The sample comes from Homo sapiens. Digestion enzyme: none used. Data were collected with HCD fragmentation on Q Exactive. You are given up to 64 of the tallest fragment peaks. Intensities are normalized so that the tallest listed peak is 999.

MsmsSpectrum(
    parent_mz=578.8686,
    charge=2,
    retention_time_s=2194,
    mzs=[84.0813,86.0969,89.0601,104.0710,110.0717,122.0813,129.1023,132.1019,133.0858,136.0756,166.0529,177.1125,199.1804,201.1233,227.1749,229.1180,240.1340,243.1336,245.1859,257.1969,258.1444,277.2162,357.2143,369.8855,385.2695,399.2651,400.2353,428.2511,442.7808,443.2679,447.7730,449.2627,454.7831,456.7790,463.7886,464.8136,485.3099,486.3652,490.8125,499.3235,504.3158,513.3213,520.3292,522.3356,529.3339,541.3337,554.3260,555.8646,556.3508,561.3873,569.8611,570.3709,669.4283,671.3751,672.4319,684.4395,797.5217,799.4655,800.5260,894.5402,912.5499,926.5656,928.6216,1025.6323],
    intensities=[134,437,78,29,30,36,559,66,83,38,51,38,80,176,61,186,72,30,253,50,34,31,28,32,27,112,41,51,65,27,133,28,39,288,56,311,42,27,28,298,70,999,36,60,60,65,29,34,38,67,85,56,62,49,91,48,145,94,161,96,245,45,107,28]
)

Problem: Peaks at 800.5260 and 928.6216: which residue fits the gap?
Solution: A gap of 128.0956 fits lysine (K), residue mass 128.0950.

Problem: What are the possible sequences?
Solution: VEKKGEKLIL, very high

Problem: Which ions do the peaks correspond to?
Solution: 84.08 Imm-K-NH3, 86.10 Imm-L/I, 132.10 y1, 201.12 a2, 227.17 y2-H2O, 229.12 b2, 240.13 int EK-H2O, 245.19 y2, 257.20 int KK, 258.14 int EK, 357.21 b3, 400.24 b7++, 428.25 int GEKL, 447.77 b8-H2O++, 456.78 b8++, 464.81 y8++, 485.31 b4, 486.37 y4, 504.32 b9-H2O++, 513.32 b9++, 520.33 y9-H2O++, 529.33 y9++, 569.86 precursor-H2O++, 671.38 b6, 672.43 y6, 799.47 b7, 800.53 y7, 894.54 b8-H2O, 912.55 b8, 928.62 y8, 1025.63 b9

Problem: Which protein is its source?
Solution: Ataxin-10 (ATXN10, Q9UBB4), residues 457 to 466.

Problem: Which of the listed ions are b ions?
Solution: b2, b3, b4, b6, b7, b8 and b9.

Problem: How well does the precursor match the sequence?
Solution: Error -0.1 ppm vs. calculated m/z 578.8686.